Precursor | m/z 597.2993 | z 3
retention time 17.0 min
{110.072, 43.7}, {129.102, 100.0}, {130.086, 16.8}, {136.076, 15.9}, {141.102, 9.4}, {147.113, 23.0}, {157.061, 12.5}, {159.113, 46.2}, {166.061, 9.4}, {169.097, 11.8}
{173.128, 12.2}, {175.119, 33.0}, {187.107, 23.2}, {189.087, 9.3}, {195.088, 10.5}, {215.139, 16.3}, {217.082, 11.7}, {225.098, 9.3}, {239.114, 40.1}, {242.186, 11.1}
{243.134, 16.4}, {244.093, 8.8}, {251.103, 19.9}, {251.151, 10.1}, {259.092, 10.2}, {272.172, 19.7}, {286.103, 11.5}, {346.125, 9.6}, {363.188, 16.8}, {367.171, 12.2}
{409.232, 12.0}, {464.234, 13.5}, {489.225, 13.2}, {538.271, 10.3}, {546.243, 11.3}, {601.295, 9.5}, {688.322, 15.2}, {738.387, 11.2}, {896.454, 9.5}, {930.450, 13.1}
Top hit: VSSSEELKLESHTSEK (probable, 90%)
Mods: none | Formula: C74H124N20O31 | Monoisotopic mass: 1788.8741 Da | Order not shown by the fragments: V1-S2, S3-K8, L9-E10, S14-E15
Fragment ions:
* 147.11 = y1
* 363.19 = y3
* 464.23 = y4
* 601.30 = y5
* 688.32 = y6
* 930.45 = y8
* 187.11 = b2
* 129.10 = y1-H2O
* 130.09 = y1-NH3
* 169.10 = b2-H2O
* 159.11 = a2
* 346.13 = internal SEE
* 110.07 = immonium H

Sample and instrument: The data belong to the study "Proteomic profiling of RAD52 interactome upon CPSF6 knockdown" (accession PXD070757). Sample: Homo sapiens. Conditions of this sample: strain: HEK293T; material: cells; genotype: control shRNA; treatment: RAD52-FLAG bait; extract: anti-FLAG immunoprecipitation. Digestion of the proteins employed trypsin. MS instrument: Q Exactive | fragmentation: HCD.